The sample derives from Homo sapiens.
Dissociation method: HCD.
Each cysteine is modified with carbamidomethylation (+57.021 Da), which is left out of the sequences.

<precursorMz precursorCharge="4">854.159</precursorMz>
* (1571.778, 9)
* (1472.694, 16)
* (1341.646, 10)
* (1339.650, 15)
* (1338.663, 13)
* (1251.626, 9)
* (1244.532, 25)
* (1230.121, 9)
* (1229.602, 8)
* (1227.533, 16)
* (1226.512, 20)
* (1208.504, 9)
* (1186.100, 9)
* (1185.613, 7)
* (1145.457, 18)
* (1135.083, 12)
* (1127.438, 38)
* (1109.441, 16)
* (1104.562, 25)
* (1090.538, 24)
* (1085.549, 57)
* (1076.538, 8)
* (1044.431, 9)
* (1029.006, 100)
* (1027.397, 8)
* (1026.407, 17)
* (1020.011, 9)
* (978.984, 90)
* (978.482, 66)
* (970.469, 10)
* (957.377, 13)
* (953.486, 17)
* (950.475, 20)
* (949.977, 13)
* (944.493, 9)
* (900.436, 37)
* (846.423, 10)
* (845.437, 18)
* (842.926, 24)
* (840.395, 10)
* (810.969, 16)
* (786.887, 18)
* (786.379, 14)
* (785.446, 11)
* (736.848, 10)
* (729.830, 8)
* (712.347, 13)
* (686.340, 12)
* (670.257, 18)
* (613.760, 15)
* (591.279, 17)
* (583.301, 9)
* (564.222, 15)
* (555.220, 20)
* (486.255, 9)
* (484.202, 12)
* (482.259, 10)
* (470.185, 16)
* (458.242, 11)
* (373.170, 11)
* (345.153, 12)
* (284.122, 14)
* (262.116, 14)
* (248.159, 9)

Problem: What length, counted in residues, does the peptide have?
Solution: Length: 32 residues.

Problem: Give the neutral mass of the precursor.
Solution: 3412.607 Da, from (m/z − 1.00728) × 4.

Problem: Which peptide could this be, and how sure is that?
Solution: AEGPEGEGTESTVITGVDIVMNHHLQETSFTK - high

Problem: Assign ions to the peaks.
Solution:
- 248.159: y2
- 284.122: int EGP
- 373.170: int TGVD
- 458.242: int IVMN
- 470.185: int PEGEG
- 482.259: y4
- 484.202: b5
- 583.301: y5
- 670.257: b7
- 686.340: y18³⁺
- 712.347: y6
- 736.848: y12²⁺
- 786.379: y13²⁺
- 786.887: y13²⁺+i
- 840.395: y7
- 842.926: y14²⁺
- 900.436: y15²⁺
- 949.977: y16²⁺
- 950.475: y16²⁺+i
- 953.486: y8
- 957.377: b10
- 978.482: y17²⁺
- 978.984: y17²⁺+i
- 1020.011: y18-H2O²⁺
- 1026.407: b11-H2O
- 1029.006: y18²⁺
- 1076.538: y19-H2O²⁺
- 1085.549: y19²⁺
- 1090.538: y9
- 1127.438: b12-H2O
- 1135.083: y20²⁺
- 1145.457: b12
- 1185.613: y21²⁺
- 1226.512: b13-H2O
- 1244.532: b13
- 1341.646: y11
- 1472.694: y12
- 1571.778: y13

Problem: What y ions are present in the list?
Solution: y2, y4, y5, y6, y7, y8, y9, y11, y12, y13, y14, y15, y16, y17, y18, y19, y20 and y21.